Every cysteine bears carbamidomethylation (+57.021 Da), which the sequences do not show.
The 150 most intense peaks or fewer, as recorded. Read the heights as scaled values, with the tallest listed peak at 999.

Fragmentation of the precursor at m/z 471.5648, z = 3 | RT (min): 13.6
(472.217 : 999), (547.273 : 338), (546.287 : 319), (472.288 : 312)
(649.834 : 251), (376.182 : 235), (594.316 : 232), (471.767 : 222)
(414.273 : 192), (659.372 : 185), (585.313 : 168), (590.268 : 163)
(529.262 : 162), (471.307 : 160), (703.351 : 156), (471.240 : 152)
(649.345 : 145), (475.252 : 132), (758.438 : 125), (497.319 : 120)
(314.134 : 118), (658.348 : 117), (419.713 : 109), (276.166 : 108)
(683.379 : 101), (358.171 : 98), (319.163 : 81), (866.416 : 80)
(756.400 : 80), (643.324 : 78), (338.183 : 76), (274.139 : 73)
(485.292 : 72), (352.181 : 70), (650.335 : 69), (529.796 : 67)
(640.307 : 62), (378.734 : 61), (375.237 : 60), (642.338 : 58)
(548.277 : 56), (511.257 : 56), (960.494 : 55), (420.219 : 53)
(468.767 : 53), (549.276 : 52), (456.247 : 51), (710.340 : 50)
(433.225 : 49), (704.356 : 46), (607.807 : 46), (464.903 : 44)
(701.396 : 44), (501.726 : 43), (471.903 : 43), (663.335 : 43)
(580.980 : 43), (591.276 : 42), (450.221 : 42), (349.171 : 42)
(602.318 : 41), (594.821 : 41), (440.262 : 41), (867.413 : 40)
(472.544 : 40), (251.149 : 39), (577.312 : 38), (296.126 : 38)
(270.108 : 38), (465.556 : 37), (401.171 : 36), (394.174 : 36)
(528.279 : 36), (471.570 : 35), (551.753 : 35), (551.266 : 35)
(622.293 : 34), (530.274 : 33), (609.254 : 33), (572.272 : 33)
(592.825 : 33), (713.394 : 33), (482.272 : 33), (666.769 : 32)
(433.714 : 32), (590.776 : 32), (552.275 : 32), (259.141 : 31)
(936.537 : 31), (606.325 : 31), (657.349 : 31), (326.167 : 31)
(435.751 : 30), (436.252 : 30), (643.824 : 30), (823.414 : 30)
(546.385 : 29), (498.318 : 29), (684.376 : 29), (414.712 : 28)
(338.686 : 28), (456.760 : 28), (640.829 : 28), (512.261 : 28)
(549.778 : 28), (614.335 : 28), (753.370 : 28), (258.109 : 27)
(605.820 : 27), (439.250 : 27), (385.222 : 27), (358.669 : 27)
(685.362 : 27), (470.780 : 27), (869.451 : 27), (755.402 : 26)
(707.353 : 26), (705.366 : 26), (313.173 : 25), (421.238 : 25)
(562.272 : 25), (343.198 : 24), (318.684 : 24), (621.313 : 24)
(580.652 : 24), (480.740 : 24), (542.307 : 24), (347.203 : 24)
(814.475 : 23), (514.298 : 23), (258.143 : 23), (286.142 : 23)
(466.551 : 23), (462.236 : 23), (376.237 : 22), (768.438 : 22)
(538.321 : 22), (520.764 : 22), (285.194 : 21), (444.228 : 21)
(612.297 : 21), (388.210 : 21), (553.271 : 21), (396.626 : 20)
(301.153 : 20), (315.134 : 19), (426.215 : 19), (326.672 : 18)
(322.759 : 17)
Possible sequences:
* SDLHHLYPTDSK (secure)
Calculated monoisotopic mass: 1411.6732 Da; Mass error: -0.4 ppm; Explained intensity: 20%; Protein: Preprotein convertase P-domain/extracellular ribounuclease domain protein (MXAN_6041, Q1CZJ7); Organism: Myxococcus xanthus; Observed mass: 1411.673 Da
Fragment assignments:
547.273 → y5
590.268 → b5
529.262 → y5-H2O
703.351 → b6
314.134 → int(PTD)
866.416 → b7
274.139 → y5++
352.181 → b6++
548.277 → y5 M+1
960.494 → y8
710.340 → y6
704.356 → b6 M+1
471.903 → prec+++ M+1
663.335 → y11++
591.276 → b5 M+1
450.221 → y4
349.171 → y3
867.413 → b7 M+1
296.126 → int(PTD-H2O)
465.556 → prec-H2O+++
471.570 → prec+++
433.714 → b7++
606.325 → y10++ M+1
823.414 → y7
605.820 → y10++
562.272 → a5
480.740 → y8++
388.210 → int(LHH)
315.134 → int(PTD) M+1

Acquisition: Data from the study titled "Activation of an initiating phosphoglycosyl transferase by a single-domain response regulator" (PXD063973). Sample organism: Myxococcus xanthus DK 1622. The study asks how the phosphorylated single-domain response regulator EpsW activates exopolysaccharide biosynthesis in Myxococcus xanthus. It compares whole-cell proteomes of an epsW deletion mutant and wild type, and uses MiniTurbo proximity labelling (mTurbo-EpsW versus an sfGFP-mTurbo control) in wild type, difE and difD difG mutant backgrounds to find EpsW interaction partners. Recorded for this sample: strain: DK1622 background; material: cells. Cleaved with trypsin. Mass spectrometer: Orbitrap Exploris 480. Fragmentation method: HCD.